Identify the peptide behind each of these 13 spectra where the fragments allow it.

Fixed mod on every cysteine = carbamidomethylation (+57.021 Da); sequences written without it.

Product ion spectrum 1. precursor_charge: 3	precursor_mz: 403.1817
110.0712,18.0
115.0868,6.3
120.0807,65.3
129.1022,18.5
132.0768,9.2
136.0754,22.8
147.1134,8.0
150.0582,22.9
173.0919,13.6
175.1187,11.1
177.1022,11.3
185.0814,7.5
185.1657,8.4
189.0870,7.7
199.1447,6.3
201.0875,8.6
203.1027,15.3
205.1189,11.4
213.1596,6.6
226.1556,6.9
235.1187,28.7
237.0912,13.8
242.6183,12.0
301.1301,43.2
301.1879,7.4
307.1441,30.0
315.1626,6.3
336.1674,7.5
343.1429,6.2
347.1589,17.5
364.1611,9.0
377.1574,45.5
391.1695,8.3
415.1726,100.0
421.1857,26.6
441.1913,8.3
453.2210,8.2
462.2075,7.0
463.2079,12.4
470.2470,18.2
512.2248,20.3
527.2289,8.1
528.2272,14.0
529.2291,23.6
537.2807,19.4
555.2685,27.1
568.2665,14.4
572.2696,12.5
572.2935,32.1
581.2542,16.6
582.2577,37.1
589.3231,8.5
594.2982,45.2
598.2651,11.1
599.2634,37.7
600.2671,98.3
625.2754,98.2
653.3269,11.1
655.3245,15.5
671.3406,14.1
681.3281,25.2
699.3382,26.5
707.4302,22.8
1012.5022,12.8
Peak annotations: y_1 +K 147.1134; y_2 +C 307.1441; y_3 +N 421.1857; y_5 +GF 625.2754; b_2 +YH 301.1301; b_3 +N 415.1726; b_4 +P 512.2248; y_1-H2O 129.1022; immonium H 110.0712; immonium F 120.0807; immonium Y 136.0754
Peptide call: YHNPAGFNCK (confident)
Matched intensity: 33%; Bonds covered: 7 of 9; Order not fixed by the main ion series: Y1-H2, G6-F7

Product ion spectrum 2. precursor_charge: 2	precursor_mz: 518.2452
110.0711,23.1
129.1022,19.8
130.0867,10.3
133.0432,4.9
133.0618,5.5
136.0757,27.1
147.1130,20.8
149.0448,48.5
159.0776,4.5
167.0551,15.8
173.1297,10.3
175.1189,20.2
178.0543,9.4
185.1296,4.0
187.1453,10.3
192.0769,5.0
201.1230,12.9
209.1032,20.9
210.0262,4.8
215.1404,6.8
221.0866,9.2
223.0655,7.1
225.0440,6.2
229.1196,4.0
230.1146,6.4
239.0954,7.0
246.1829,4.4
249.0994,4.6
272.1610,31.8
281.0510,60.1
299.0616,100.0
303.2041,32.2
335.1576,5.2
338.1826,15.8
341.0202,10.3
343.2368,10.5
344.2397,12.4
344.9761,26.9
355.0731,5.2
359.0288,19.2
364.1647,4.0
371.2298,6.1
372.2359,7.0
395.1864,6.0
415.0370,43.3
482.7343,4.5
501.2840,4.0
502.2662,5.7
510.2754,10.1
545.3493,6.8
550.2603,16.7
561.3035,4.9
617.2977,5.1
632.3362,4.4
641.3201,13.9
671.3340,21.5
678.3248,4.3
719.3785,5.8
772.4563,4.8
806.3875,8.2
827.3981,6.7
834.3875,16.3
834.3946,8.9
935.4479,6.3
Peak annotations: y_1 +K 147.1130; y_5 641.3201; y_6 +W 827.3981; y_7^2 +H 482.7343; b_2 +AH 209.1032; b_3 +W 395.1864; y_1-H2O 129.1022; y_1-NH3 130.0867; immonium H 110.0711
Peptide call: AHWPEHMK (tentative)

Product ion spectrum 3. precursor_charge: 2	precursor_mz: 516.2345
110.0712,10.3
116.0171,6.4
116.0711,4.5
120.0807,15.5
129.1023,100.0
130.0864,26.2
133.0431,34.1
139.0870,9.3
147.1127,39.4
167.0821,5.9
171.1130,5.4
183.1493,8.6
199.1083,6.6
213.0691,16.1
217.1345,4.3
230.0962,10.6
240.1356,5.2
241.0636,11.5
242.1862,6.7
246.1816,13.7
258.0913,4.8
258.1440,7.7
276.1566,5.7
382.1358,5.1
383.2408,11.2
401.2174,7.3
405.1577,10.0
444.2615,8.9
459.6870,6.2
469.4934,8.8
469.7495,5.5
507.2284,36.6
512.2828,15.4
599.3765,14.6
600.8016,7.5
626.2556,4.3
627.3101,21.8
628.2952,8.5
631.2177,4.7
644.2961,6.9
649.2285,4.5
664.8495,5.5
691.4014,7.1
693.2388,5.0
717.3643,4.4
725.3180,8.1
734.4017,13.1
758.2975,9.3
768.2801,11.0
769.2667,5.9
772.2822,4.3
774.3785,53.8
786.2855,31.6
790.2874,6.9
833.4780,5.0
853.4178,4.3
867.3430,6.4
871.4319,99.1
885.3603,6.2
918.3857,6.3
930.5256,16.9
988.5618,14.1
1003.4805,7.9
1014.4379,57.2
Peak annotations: y_1 +K 147.1127; y_2 +V 246.1816; y_3 +H 383.2408; y_4 +E 512.2828; y_5 +D 627.3101; y_6 +F 774.3785; y_7 +P 871.4319; b_2 +CP 258.0913; b_3 +F 405.1577; b_5 +DE 649.2285; b_6 +H 786.2855; b_7 +V 885.3603; y_1-H2O 129.1023; y_1-NH3 130.0864; y_7-H2O 853.4178; b_5-H2O 631.2177; b_6-H2O 768.2801; b_7-H2O 867.3430; a_1 133.0431; a_2 230.0962; a_6 758.2975; p-H2O^2 507.2284; int DEH 382.1358; int PFDEH 626.2556; immonium H 110.0712; immonium F 120.0807
Peptide call: CPFDEHVK (confident)
Matched intensity: 63%; Bonds covered: 7 of 7; Order not fixed by the main ion series: none

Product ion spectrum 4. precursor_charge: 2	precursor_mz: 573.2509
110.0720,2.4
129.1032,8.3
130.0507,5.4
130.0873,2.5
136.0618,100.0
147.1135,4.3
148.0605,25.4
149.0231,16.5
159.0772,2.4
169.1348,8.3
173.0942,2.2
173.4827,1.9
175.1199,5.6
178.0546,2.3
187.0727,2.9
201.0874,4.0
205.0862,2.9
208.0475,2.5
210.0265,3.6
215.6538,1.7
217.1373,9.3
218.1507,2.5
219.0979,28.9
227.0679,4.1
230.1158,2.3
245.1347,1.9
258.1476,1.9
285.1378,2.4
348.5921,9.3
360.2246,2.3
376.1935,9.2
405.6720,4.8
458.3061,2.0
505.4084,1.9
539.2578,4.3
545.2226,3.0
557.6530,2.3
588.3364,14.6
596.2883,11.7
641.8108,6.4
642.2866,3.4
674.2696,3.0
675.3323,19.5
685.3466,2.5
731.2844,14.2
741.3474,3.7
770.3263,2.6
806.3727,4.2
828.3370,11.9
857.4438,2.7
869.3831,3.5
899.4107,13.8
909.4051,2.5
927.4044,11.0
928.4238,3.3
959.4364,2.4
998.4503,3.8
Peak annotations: y_1 +E 148.0605; y_2 +A 219.0979; y_9 959.4364; b_2 +GE 187.0727; b_5 +DKD 545.2226; b_6 +E 674.2696; b_7 +G 731.2844; b_8 +P 828.3370; b_9 +V 927.4044; b_10 +A 998.4503; y_1-H2O 130.0507; y_2-H2O 201.0874; b_8-H2O^2 405.6720; b_9-H2O 909.4051; a_2 159.0772; a_9 899.4107
Peptide call: GEDKDEGPVAE (confident)
Matched intensity: 32%; Bonds covered: 7 of 10; Order not fixed by the main ion series: G1-E2, D3-D5

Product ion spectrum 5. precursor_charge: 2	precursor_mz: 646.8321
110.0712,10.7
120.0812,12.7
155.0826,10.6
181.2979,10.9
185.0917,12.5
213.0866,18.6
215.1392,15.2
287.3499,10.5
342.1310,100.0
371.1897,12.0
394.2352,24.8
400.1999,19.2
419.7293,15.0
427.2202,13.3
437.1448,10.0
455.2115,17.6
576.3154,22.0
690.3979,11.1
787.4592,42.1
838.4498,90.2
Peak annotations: y_3 +HML 400.1999; y_7 838.4498; y_7^2 419.7293; b_2 +DP 213.0866; b_3 +E 342.1310; b_4 +L 455.2115; a_2 185.0917; a_4 427.2202; int PEVIH 576.3154; immonium H 110.0712
Peptide call: DPELPEVIHML (leaning)

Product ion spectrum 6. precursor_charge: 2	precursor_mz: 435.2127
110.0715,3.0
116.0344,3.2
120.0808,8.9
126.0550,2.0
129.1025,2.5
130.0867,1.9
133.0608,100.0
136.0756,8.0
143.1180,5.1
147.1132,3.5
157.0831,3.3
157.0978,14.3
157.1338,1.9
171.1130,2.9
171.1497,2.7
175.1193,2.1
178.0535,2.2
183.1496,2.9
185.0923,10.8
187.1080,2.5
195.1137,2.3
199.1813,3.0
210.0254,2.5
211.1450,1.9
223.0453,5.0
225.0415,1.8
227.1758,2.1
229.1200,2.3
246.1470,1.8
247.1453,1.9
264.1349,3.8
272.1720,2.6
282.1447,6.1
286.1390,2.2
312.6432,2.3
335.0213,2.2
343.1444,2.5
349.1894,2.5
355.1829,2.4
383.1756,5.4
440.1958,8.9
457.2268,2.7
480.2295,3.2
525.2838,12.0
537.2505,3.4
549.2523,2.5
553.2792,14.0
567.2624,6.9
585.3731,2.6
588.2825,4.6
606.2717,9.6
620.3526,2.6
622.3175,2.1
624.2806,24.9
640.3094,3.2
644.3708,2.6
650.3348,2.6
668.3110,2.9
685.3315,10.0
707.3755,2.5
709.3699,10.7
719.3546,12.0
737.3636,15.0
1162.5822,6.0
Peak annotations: y_1 +N 133.0608; y_2 +L 246.1470; y_6 588.2825; y_7 +P 685.3315; b_2 +SP 185.0923; b_3 +P 282.1447; b_6 +PGM 567.2624; b_7 +G 624.2806; b_8 +L 737.3636; y_1-NH3 116.0344; y_2-NH3 229.1200; y_3-NH3 286.1390; y_7-NH3 668.3110; b_3-H2O 264.1349; b_6-H2O 549.2523; b_7-H2O 606.2717; b_8-H2O 719.3546; a_2 157.0978; a_8 709.3699; int GL-CO 143.1180; int GL 171.1130; int PP 195.1137; int PGMG 343.1444; int PPPG 349.1894; int PPGM 383.1756; int PPGMG 440.1958; int PPPGM 480.2295; int PPPGMG 537.2505; int PPGMGL 553.2792
Peptide call: SPPPGMGLN (confident)
Matched intensity: 72%; Bonds covered: 5 of 8; Order not fixed by the main ion series: S1-P2, P4-M6

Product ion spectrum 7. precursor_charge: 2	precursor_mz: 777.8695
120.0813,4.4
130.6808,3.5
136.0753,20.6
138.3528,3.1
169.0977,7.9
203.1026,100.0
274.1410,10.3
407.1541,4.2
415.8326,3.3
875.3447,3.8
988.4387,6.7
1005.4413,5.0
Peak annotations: y_2 +PS 203.1026; y_3 +A 274.1410; b_3 +ENY 407.1541; b_8 1005.4413; b_7-NH3 875.3447; b_8-NH3 988.4387; int AP 169.0977; immonium Y 136.0753
Peptide call: ENYLEENLLYAPS (fairly confident)
Matched intensity: 92%; Bonds covered: 4 of 12; Order not fixed by the main ion series: E1-Y3, L4-L8, L9-Y10, P12-S13

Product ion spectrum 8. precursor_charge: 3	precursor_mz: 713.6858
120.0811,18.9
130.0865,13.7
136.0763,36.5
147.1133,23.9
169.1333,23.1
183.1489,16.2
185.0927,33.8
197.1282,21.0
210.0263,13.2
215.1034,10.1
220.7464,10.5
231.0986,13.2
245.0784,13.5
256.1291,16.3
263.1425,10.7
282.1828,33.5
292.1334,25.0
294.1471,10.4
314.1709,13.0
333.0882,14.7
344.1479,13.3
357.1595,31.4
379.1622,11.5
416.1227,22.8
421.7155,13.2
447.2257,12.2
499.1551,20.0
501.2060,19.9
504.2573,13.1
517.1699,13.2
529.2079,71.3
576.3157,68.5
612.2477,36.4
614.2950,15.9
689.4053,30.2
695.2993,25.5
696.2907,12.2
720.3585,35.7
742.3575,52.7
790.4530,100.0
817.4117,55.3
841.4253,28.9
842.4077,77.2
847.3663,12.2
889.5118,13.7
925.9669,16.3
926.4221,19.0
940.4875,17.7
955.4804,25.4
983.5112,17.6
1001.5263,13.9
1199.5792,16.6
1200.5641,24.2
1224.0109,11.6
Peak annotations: y_1 +K 147.1133; y_7 842.4077; y_8 +I 955.4804; y_10 +DE 1199.5792; b_4 501.2060; b_5 +I 614.2950; b_6 +Q 742.3575; b_7 +V 841.4253; b_8 +V 940.4875; y_1-NH3 130.0865; int AEI 314.1709; int VDE 344.1479; immonium F 120.0811; immonium Y 136.0763
Peptide call: HYAEIQVVDEIFNEYAAK (fairly confident)
Matched intensity: 28%; Bonds covered: 8 of 17; Order not fixed by the main ion series: H1-E4, D9-E10, F12-A17

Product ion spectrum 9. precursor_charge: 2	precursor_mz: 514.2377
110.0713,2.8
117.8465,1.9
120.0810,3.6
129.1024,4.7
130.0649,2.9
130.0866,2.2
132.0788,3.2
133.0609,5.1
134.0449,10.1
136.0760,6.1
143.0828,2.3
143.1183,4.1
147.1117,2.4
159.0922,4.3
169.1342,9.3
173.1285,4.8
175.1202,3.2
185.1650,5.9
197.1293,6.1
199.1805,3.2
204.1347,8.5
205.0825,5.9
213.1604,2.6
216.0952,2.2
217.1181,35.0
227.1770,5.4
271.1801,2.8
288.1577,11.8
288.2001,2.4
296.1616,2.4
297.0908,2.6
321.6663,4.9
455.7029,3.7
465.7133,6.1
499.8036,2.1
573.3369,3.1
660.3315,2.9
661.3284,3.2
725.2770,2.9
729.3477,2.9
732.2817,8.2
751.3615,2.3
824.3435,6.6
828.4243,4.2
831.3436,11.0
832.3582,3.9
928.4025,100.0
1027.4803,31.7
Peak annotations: y_1 +K 147.1117; y_2 +G 204.1347; y_6 732.2817; y_7 +V 831.3436; y_8 +P 928.4025; b_2 +VP 197.1293; b_7 824.3435; y_1-H2O 129.1024; y_1-NH3 130.0866; y_8-H2O^2 455.7029; a_2 169.1342; int PVD(na)EFD 725.2770; immonium F 120.0810
Peptide call: VPVDEFDGK plus a sodium ion in place of a proton (+21.982 Da), site not determined (fairly confident)

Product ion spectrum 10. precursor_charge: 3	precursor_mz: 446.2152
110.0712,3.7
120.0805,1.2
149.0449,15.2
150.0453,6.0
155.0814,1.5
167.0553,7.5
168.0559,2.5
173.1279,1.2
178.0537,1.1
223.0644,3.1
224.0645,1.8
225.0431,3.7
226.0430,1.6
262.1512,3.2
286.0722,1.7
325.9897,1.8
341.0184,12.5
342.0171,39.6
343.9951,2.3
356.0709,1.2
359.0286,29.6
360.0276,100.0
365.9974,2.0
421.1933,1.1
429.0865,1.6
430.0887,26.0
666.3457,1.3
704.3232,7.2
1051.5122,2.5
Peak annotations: y_2 +SR 262.1512; y_6 704.3232; y_7^2 +H 421.1933; y_9 +PL 1051.5122; b_2 +PG 155.0814; immonium H 110.0712
Peptide call: PGMPLHPETDSR (fairly confident)
Matched intensity: 7%; Bonds covered: 5 of 11; Order not fixed by the main ion series: P1-G2, P4-L5, P7-D10, S11-R12

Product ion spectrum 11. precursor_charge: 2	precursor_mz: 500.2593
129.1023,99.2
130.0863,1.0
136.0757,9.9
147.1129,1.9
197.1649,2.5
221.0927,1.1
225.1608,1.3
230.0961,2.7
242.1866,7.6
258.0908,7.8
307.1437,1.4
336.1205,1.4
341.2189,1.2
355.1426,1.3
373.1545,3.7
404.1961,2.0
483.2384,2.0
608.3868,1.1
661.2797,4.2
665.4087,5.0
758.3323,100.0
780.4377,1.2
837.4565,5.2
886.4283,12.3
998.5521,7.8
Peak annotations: y_1 +K 147.1129; y_2 +C 307.1437; y_3 +P 404.1961; y_5 +CP 661.2797; y_6 +P 758.3323; y_7 +K 886.4283; b_2 +IK 242.1866; y_1-H2O 129.1023; y_1-NH3 130.0863; y_4-H2O 483.2384; b_2-NH3 225.1608; int PC-CO 230.0961; int PC 258.0908; int PCP 355.1426
Peptide call: IKPCPPCK (confident)
Matched intensity: 86%; Bonds covered: 6 of 7; Order not fixed by the main ion series: C4-P5

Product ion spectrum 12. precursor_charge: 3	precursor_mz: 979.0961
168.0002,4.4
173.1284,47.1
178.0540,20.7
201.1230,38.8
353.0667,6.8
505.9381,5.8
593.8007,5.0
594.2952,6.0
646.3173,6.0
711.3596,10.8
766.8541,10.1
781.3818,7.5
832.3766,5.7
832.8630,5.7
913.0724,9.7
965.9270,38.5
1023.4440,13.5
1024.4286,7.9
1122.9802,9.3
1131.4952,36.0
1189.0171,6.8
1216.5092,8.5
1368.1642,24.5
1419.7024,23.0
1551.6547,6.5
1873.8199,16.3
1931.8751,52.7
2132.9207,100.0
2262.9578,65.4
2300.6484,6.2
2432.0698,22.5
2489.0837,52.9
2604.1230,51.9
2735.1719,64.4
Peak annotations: y_10^2 593.8007; y_16 1873.8199; y_17^2 +G 965.9270; y_18^2 +D 1023.4440; y_19 +S 2132.9207; y_20^2 +E 1131.4952; y_22 +GL 2432.0698; y_23 +G 2489.0837; y_24 +D 2604.1230; y_25 +M 2735.1719; b_2 +TV 201.1230; y_20-NH3^2 1122.9802; a_2 173.1284
Peptide call: TVMDGGLESDGPNMTEN(deam)GLEDESRPQR (leaning); else TVMDGGLESDGPN(deam)MTENGLEDESRPQR (doubtful)

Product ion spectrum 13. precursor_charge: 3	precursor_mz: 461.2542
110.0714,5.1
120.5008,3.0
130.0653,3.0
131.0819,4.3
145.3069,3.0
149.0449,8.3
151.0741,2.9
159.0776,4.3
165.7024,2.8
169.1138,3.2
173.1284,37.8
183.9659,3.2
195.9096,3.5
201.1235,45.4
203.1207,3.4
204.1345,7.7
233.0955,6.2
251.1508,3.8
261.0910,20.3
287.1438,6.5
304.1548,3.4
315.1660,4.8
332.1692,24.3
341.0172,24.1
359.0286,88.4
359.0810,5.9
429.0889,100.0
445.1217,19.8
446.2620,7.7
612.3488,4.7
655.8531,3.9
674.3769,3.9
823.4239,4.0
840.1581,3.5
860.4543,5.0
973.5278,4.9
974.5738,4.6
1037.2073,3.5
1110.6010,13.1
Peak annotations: y_2 +GK 204.1345; y_4 +LE 446.2620; y_6 +DL 674.3769; y_7 +W 860.4543; y_8 +L 973.5278; y_9 +H 1110.6010; y_10^2 +I 612.3488; y_11^2 +S 655.8531; b_2 +AS 159.0776; b_7 823.4239; y_3-H2O 315.1660; a_2 131.0819; immonium H 110.0714
Peptide call: ASIHLWDLLEGK (fairly confident)
Matched intensity: 14%; Bonds covered: 9 of 11; Order not fixed by the main ion series: L9-E10, G11-K12

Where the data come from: This sample is of Homo sapiens origin. The study asks how the ubiquitin ligase adaptor SPOP modifies ZMYND8 in clear cell renal cell carcinoma and drives mTOR inhibitor resistance. For this dataset, tagged ZMYND8 was co-expressed with ubiquitin and SPOP in 293T cells and immunopurified (anti-HA or anti-Flag) to map ubiquitination sites. Proteolysis was carried out with trypsin. Recorded on LTQ Orbitrap Elite. These are deconvoluted peaks, so an ion of higher charge, the precursor included, can appear at its 1+ m/z.